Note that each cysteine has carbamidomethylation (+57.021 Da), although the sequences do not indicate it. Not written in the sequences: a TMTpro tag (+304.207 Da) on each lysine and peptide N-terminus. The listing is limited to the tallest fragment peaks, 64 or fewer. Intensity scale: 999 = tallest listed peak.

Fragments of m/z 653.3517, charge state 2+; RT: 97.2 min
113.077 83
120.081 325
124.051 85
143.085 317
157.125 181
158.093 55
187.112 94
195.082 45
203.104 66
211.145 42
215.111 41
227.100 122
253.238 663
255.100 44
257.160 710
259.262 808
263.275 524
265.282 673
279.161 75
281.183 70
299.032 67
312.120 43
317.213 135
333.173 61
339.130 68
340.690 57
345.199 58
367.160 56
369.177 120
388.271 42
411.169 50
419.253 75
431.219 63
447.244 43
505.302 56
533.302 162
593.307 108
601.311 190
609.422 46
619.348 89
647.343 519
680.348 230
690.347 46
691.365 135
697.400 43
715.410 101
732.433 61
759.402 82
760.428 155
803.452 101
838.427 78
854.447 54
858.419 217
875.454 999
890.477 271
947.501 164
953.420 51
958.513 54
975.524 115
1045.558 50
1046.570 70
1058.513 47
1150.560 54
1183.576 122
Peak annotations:
ion	m/z
b1 +N	419.253
b2 +N	533.302
b3 +N	647.343
b4 +I	760.428
b5 +D	875.454
b7 +VA	1045.558
a2	505.302
a3	619.348
a4	732.433
Candidate: NNNIDVAIE (prob. 95%)
Error: -0.6 ppm | Bonds covered: 6 of 8 | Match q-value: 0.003 | From protein: Leucine-rich PPR motif-containing protein, mitochondrial (Lrpprc, G3GV47) | Protein positions: 1188-1196 | Measured neutral mass: 1304.689 Da | Order not fixed by the main ion series: V6-A7, I8-E9

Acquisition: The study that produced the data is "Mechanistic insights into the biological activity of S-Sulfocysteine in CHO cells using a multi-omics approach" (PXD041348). Taxon: Cricetulus griseus. The study examines how S-sulfocysteine, a cysteine derivative used in feeds, is taken up and metabolized by antibody-producing CHO-K1 GS cells during a fed-batch process. Cells fed cysteine or S-sulfocysteine were sampled over culture days for metabolomics and TMT-based proteomics. These runs are high-pH fractions of one TMT-multiplexed day-10 proteome sample. Experimental condition: run type: fraction series; strain: CHO-K1 GS; material: cells; extract: tryptic peptides, high pH reversed-phase fraction; fraction: fraction 1. Digestion: trypsin. Measurements were performed with timsTOF Pro as the instrument.